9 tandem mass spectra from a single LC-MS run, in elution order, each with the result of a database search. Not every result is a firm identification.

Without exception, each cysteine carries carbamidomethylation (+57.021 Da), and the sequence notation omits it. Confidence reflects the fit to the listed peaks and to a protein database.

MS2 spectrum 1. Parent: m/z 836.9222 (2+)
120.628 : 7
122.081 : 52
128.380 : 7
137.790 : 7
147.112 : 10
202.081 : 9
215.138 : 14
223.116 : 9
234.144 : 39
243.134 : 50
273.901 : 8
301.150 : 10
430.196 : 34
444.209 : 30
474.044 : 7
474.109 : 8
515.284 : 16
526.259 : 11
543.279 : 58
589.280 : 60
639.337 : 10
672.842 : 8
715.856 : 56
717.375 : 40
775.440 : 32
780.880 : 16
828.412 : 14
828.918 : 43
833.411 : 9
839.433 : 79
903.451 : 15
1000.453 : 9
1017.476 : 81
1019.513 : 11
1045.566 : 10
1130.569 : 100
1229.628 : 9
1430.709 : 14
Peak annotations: 147.112 -> y1 +K, 234.144 -> y2 +S, 589.280 -> y5 +PEE, 717.375 -> y6 +K, 903.451 -> y8 +AD, 1017.476 -> y9 +N, 1130.569 -> y10 +I, 1229.628 -> y11 +V, 1430.709 -> y13 +SN, 715.856 -> y13(2+), 243.134 -> b2 +IE, 444.209 -> b4 +SN, 543.279 -> b5 +V, 1000.453 -> y9-17, 639.337 -> b6-17, 215.138 -> a2, 515.284 -> a5, 828.412 -> p-17(2+), 202.081 -> SN internal, 301.150 -> SNV internal
Putative peptide: IESNVINADKPEESK
Conf.: 0.99
Mass error: -1.0 ppm
Explained intensity: 64%
Protein: ATP synthase subunit beta (atpD, P26527)
Taxon: Synechocystis sp.
Observed mass: 1671.830 Da
Specificity: one end was not made by the enzyme

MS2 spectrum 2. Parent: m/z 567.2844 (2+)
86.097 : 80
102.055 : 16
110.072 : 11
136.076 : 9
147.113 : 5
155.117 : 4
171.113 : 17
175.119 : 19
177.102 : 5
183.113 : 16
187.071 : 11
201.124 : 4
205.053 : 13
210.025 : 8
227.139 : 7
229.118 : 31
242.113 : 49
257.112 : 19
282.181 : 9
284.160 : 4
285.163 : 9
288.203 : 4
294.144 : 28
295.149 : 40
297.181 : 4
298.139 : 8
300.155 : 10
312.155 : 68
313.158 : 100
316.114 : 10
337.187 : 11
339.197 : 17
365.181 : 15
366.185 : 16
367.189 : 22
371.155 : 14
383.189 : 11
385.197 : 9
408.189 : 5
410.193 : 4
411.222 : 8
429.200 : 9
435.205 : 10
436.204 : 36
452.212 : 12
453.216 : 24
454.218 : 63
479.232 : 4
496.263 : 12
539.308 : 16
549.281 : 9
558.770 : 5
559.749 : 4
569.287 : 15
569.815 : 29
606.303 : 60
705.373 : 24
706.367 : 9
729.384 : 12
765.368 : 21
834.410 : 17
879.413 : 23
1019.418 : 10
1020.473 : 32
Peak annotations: 175.119 -> y1 +R, 436.204 -> y3 +CT, 549.281 -> y4 +I, 606.303 -> y5 +G, 705.373 -> y6 +V, 834.410 -> y7 +E, 1020.473 -> y9 +GE, 171.113 -> b2 +IG, 300.155 -> b3 +E, 429.200 -> b4 +E, 558.770 -> p-17(2+), 316.114 -> GEE internal, 86.097 -> imm(L/I), 102.055 -> imm(E)
Putative peptide: IGEEVGICTR
Conf.: 0.99
Mass error: -0.4 ppm
Explained intensity: 28%
Protein: D-fructose 1,6-bisphosphatase class 2/sedoheptulose 1,7-bisphosphatase (slr2094, P73922)
Taxon: Synechocystis sp.
Observed mass: 1132.554 Da
Specificity: one end was not made by the enzyme

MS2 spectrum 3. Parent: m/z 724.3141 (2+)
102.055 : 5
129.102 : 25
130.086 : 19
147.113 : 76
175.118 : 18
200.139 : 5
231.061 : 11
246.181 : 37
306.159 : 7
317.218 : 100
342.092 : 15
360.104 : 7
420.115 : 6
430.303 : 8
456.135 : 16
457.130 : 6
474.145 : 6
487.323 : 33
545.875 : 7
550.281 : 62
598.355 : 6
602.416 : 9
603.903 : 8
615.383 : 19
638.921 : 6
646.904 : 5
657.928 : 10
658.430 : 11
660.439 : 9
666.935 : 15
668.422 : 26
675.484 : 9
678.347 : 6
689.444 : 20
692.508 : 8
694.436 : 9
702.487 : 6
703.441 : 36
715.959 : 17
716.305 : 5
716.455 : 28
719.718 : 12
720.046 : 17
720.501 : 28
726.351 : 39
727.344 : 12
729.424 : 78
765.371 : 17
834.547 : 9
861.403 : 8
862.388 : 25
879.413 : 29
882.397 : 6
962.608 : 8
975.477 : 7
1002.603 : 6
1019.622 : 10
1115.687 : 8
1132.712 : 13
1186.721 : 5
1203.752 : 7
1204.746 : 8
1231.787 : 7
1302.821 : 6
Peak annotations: nothing assigned
Putative peptide: unassigned
Observed mass: 1446.614 Da

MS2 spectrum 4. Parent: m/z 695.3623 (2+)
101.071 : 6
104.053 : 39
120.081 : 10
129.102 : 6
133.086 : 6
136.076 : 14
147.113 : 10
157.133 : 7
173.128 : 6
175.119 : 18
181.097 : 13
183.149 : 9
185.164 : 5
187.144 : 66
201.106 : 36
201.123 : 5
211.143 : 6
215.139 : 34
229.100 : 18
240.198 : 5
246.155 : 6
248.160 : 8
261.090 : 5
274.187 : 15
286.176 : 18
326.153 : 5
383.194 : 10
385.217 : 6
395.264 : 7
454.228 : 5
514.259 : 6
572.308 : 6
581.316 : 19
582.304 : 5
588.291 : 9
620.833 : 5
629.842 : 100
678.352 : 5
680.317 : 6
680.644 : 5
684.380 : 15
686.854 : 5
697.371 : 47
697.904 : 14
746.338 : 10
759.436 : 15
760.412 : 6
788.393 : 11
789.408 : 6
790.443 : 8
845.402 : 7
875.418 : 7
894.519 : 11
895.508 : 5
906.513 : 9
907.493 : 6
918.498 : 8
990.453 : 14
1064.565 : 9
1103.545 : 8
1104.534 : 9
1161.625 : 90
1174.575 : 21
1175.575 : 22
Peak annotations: 147.113 -> y1 +K, 248.160 -> y2 +T, 385.217 -> y3 +H, 514.259 -> y4 +E, 760.412 -> y6 +FV, 875.418 -> y7 +D, 990.453 -> y8 +D, 1103.545 -> y9 +L, 1174.575 -> y10 +A, 215.139 -> b2 +TI, 286.176 -> b3 +A, 129.102 -> y1-18, 187.144 -> a2, 120.081 -> imm(F), 1175.575 -> y10 13C
Putative peptide: TIALDDFVEHTK picked at isotope +1
Conf.: 0.90
Explained intensity: 26%
Protein: Sll1530 protein (sll1530, P74357)
Taxon: Synechocystis sp.
Observed mass: 1388.710 Da (M+1 peak)

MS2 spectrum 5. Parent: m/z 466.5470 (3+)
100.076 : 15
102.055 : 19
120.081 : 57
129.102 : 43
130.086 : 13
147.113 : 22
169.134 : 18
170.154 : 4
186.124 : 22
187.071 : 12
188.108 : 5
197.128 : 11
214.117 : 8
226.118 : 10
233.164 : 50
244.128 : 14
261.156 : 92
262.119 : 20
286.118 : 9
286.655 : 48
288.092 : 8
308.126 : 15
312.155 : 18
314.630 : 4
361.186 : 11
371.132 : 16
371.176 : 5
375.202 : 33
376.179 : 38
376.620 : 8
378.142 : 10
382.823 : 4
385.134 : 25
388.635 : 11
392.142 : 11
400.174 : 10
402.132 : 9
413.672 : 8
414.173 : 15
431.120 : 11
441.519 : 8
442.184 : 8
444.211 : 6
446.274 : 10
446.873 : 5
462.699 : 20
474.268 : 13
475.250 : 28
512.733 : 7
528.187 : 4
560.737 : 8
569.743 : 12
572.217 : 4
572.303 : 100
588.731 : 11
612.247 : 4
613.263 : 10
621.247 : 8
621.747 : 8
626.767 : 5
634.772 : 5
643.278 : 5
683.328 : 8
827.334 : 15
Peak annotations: 147.113 -> y1 +K, 376.179 -> y3 +DN, 475.250 -> y4 +V, 572.303 -> y5 +P, 286.655 -> y5(2+), 261.156 -> b2 +IF, 375.202 -> b3 +N, 474.268 -> b4 +V, 129.102 -> y1-18, 130.086 -> y1-17, 244.128 -> y2-17, 233.164 -> a2, 446.274 -> a4, 169.134 -> PV-28 internal, 186.124 -> NV-28 internal, 197.128 -> PV internal, 214.117 -> NV internal, 262.119 -> FN internal, 312.155 -> PVD internal, 361.186 -> FNV internal, 120.081 -> imm(F)
Putative peptide: IFNVLGEPVDNK plus an iron(III) ion in place of three protons (+52.911 Da), site not determined
Conf.: 0.90
Protein: ATP synthase subunit beta (atpD, P26527)
Taxon: Synechocystis sp.
Observed mass: 1396.619 Da

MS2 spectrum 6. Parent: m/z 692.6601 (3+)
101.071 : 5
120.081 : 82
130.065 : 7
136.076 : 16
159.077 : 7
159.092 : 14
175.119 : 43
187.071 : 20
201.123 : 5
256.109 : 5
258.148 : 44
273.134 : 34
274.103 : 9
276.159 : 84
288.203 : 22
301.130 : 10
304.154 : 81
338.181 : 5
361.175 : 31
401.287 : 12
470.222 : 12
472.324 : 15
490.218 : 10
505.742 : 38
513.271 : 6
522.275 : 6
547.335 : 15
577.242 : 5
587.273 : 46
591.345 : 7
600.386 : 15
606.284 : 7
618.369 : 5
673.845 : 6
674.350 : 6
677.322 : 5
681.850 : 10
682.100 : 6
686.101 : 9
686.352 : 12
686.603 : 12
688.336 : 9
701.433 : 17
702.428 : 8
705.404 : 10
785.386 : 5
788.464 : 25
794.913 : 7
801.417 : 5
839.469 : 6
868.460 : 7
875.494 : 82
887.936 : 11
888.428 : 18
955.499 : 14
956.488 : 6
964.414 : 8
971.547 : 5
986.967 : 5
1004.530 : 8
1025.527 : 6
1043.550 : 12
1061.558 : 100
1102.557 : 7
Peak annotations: 547.335 -> y4, 618.369 -> y5 +A, 705.404 -> y6 +S, 868.460 -> y7 +Y, 955.499 -> y8 +S, 1102.557 -> y9 +F, 888.428 -> y15(2+), 301.130 -> b2 +NW, 785.386 -> y13-18(2+), 273.134 -> a2, 101.071 -> imm(Q), 120.081 -> imm(F), 136.076 -> imm(Y), 159.092 -> imm(W)
Putative peptide: NWGMQQ(+0.98)DLFSYSAPFRK
Conf.: 0.45
Runners-up: NWGMQ(+0.98)QDLFSYSAPFRK (confidence 0.40); none of these (confidence 0.15)
Too few site-determining ions to place the modification firmly.
Protein: Phycobiliprotein ApcE (apcE, Q55544)
Taxon: Synechocystis sp.
Observed mass: 2074.958 Da

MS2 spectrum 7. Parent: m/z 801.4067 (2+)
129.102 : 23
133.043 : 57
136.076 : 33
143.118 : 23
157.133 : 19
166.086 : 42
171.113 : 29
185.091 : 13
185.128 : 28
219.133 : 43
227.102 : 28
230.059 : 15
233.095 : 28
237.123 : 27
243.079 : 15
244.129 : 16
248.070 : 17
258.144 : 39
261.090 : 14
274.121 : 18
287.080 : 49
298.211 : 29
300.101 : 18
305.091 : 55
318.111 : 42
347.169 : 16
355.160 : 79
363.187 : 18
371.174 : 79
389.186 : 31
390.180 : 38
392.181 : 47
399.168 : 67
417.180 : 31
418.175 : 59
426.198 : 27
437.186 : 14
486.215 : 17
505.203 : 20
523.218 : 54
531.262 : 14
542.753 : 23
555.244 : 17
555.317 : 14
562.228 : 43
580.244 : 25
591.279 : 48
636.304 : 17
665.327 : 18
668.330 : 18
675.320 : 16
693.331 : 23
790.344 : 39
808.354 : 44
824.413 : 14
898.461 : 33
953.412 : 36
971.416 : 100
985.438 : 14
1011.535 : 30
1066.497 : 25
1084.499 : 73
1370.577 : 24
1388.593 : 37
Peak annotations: 166.086 -> y1 +F, 237.123 -> y2 +A, 591.279 -> y5 +PEQ, 185.128 -> b2 +AI, 298.211 -> b3 +L, 555.317 -> b6 +AGE, 898.461 -> b9 +LDD, 1011.535 -> b10 +L, 347.169 -> y3-18, 157.133 -> a2
Putative peptide: AILAGELDDLPEQAF
Conf.: 0.90
Mass error: +0.2 ppm
Explained intensity: 14%
Protein: ATP synthase subunit beta (atpD, P26527)
Taxon: Synechocystis sp.
Observed mass: 1600.799 Da
Specificity: one end was not made by the enzyme

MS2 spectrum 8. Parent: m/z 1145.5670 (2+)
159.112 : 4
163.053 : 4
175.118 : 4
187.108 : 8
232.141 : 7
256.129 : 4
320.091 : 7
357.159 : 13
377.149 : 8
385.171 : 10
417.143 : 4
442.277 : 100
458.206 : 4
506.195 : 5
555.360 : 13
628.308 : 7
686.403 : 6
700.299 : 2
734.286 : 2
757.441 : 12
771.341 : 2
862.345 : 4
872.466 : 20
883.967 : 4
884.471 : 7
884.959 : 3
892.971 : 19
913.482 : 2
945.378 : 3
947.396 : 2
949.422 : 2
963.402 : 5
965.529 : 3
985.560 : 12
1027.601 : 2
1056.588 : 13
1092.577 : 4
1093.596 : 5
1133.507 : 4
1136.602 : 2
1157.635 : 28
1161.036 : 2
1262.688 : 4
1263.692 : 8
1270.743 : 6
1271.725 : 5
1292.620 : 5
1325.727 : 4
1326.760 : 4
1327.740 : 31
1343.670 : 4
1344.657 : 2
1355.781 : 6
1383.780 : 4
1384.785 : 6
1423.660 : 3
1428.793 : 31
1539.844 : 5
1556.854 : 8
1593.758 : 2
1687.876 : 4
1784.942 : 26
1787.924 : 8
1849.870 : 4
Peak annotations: 175.118 -> y1 +R, 232.141 -> y2 +G, 442.277 -> y4 +PI, 555.360 -> y5 +I, 686.403 -> y6 +M, 757.441 -> y7 +A, 872.466 -> y8 +D, 985.560 -> y9 +I, 1056.588 -> y10 +A, 1157.635 -> y11 +T, 1327.740 -> y13 +GI, 1428.793 -> y14 +T, 1556.854 -> y15 +Q, 187.108 -> b2 +SV, 734.286 -> b6, 862.345 -> b7 +Q, 963.402 -> b8 +T, 1133.507 -> b10 +GI, 945.378 -> b8-18, 159.112 -> a2, 377.149 -> M(+15.99)QT internal
Putative peptide: SVCE(+14.02)PM(+15.99)QTGITAIDAMIPIGR
Conf.: 0.70
Runners-up: SVCE(+14.02)P(+15.99)MQTGITAIDAMIPIGR (confidence 0.15)
Too few site-determining ions to place the modification firmly.
Protein: ATP synthase subunit alpha (atpA, P27179)
Taxon: Synechocystis sp.
Observed mass: 2289.119 Da

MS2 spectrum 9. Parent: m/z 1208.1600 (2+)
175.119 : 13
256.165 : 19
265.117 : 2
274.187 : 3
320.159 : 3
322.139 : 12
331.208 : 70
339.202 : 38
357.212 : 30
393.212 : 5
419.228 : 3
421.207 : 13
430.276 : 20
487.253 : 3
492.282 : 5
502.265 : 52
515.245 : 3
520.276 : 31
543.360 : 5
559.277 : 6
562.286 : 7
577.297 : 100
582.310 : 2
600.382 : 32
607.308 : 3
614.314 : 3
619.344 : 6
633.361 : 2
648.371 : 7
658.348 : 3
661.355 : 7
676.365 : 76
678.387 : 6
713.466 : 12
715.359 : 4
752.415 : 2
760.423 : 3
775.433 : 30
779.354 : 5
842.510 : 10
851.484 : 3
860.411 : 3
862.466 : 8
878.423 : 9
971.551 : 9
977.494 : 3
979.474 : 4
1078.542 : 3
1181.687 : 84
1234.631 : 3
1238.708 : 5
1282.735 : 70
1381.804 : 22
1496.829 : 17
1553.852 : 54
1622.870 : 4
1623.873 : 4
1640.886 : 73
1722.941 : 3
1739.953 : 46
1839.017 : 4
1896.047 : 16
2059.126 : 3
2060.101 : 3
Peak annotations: 175.119 -> y1 +R, 274.187 -> y2 +V, 331.208 -> y3 +G, 430.276 -> y4 +V, 543.360 -> y5 +L, 600.382 -> y6 +G, 713.466 -> y7 +I, 842.510 -> y8 +E, 971.551 -> y9 +E, 1181.687 -> y11 +PI, 1282.735 -> y12 +T, 1381.804 -> y13 +V, 1496.829 -> y14 +D, 1553.852 -> y15 +G, 1640.886 -> y16 +S, 1739.953 -> y17 +V, 1839.017 -> y18 +V, 1896.047 -> y19 +G, 256.165 -> b2 +(+43.01)-LV, 357.212 -> b3 +T, 520.276 -> b4 +Y, 577.297 -> b5 +G, 676.365 -> b6 +V, 775.433 -> b7 +V, 862.466 -> b8 +S, 1234.631 -> b12, 633.361 -> y12-17(2+), 1622.870 -> y16-18, 339.202 -> b3-18, 502.265 -> b4-18, 492.282 -> a4, 648.371 -> a6, 265.117 -> TY internal, 320.159 -> YGV internal, 322.139 -> TYG internal, 419.228 -> YGVV internal, 421.207 -> VTYG internal, 582.310 -> PIEEI internal, 1623.873 -> y16-18 13C
Putative peptide: (+43.01)-LVTYGVVSGDVTPIEEIGLVGVR
Conf.: 0.90
Mass error: -0.1 ppm
Explained intensity: 91%
Protein: Allophycocyanin alpha chain (apcA, Q01951)
Taxon: Synechocystis sp.
Observed mass: 2414.305 Da

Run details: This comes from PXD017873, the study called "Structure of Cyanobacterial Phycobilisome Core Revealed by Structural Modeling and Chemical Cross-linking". The sample is from Synechocystis sp. PCC 6803 substr. GT-S. Experimental condition: treatment: BS3 chemical cross-linking. Proteins were digested with trypsin. Instrument of acquisition: Q Exactive HF.